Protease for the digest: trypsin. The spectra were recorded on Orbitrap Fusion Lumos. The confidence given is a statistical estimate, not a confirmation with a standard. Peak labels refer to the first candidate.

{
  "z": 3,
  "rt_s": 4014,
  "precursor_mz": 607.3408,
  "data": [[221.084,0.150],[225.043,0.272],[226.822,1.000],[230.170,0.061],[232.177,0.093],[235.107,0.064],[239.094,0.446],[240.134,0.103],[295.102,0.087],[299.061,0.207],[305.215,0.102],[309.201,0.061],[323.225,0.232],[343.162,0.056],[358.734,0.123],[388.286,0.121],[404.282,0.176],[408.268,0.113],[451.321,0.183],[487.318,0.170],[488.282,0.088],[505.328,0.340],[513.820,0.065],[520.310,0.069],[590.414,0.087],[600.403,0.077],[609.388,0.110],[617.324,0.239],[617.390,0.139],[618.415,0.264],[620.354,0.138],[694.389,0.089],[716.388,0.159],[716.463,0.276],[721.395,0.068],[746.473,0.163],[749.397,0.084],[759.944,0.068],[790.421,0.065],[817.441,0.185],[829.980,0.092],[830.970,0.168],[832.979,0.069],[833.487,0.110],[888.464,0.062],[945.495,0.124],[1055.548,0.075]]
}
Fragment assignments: 488.28 is y4, 617.32 is y5, 716.39 is y6, 817.44 is y7, 888.46 is y8, 945.50 is y9, 404.28 is b1, 505.33 is b2, 618.42 is b3, 746.47 is b4, 487.32 is b2-H2O, 600.40 is b3-H2O, 590.41 is a3, 305.22 is intact tag
Suggested sequence: [+304.2071]-VTLQEGATVEEAIR - near certain, 99%
Modified residues: a TMTpro tag on the N-terminus
Calculated mass: 1819.0012 Da
Precursor mass error: -0.3 ppm
Explained intensity: 31%
Observed mass: 1819.001 Da
Order taken from the database: E11-R14